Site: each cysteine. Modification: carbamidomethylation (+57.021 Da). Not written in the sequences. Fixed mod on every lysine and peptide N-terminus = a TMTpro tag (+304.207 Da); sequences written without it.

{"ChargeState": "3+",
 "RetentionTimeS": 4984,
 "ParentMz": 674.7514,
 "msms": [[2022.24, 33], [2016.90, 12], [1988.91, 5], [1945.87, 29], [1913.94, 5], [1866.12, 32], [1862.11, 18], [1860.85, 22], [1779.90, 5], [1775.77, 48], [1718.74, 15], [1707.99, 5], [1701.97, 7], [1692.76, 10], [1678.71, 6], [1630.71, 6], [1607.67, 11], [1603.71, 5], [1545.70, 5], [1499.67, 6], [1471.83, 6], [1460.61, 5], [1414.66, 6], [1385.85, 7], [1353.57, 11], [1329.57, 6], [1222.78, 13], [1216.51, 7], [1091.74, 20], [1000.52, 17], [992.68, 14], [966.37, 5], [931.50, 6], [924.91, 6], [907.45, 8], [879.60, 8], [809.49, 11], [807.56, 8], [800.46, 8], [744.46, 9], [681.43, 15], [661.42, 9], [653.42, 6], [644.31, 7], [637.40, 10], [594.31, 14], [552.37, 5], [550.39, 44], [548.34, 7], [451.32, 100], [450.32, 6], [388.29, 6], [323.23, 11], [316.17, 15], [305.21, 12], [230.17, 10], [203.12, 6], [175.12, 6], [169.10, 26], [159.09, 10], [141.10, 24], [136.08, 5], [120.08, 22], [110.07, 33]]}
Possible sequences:
1. KAALVMYWK, very high, 99%
Modifications: only the fixed ones | Elemental formula: C78[13C]21H159N15[15N]6O20S | Precursor mass error: +0.3 ppm | Protein match: Wolframin ER transmembrane glycoprotein (Wfs1, E9PT53) | Observed mass: 2021.232 Da
Ions assigned:
136.08 immonium Y
159.09 immonium W
305.21 intact tag
451.32 y1
637.40 y2
800.46 y3
879.60 b3
931.50 y4
992.68 b4
1091.74 b5
1222.78 b6
1385.85 b7
2022.24 p

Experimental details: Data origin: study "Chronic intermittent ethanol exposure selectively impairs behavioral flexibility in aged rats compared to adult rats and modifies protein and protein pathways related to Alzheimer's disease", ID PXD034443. Derived from Rattus norvegicus. Sample conditions: material: hippocampus; time: young adult (8 weeks old at start); tmt mix: ethanol gavage and water gavage rats; fraction: 6. Digestion: trypsin. MS used: Q Exactive HF.